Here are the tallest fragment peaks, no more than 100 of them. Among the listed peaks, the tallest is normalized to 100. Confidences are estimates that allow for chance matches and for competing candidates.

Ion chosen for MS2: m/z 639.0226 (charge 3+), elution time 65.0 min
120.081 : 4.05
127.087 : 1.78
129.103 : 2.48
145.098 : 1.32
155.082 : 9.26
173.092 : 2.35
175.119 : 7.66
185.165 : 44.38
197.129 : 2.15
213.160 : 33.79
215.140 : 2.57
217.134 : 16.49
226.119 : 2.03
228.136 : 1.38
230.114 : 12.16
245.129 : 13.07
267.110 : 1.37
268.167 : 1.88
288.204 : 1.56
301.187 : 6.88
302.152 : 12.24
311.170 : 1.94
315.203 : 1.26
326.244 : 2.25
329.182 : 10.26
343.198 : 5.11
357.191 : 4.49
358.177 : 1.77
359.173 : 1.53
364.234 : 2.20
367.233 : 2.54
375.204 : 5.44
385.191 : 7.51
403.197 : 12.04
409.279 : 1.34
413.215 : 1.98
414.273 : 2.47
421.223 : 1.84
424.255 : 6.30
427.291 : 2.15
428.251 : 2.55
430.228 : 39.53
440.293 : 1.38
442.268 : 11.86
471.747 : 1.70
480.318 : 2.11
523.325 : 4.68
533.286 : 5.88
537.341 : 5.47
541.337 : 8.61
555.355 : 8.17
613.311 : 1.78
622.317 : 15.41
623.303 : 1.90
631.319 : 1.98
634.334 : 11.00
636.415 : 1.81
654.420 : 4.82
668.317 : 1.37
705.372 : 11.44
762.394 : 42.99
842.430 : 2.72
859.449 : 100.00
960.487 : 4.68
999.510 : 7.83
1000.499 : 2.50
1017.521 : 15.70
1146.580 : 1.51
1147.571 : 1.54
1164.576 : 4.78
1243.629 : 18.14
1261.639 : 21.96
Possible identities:
- VIITAGVPFGTPGATNMLR: firm
Elemental formula: C86H143N23O24S | Precursor error: +3.3 ppm | Intensity explained: 86% | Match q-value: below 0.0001 | Organism: Brucella abortus
Labelled peaks: 859.449 y8, 185.165 a2, 762.394 y7, 430.228 y8++, 213.160 b2, 1261.639 y12, 1243.629 y12-H2O, 217.134 int PF-CO, 1017.521 y10, 622.317 y12-H2O++, 245.129 int PF, 302.152 int PFG, 230.114 int TAG, 403.197 int PFGT, 705.372 y6, 634.334 y5, 329.182 int TAGV, 155.082 int PG, 555.355 b6, 999.510 y10-H2O, 175.119 y1, 533.286 y4, 537.341 b6-H2O, 343.198 int ITAG, 654.420 b7, 1164.576 y11, 960.487 y9, 120.081 imm. F, 842.430 y8-NH3, 215.140 int IT, 1000.499 y10-NH3, 173.092 int TA, 326.244 b3, 197.129 int VP, 427.291 b4, 480.318 b5-H2O, 226.119 int PGA, 631.319 y12++, 421.223 y8-H2O++, 636.415 b7-H2O, 127.087 int PG-CO, 471.747 y9-H2O++, 288.204 y2, 1147.571 y11-NH3, 359.173 int NML, 1146.580 y11-H2O, 228.136 int AGV, 409.279 b4-H2O, 145.098 int TA-CO

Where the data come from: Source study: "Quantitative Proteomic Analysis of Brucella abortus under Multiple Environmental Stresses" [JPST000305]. The sample material stems from Brucella abortus. Sample details: strain: 104-M; material: cells. Cleavage enzyme: trypsin. Source instrument: Q Exactive.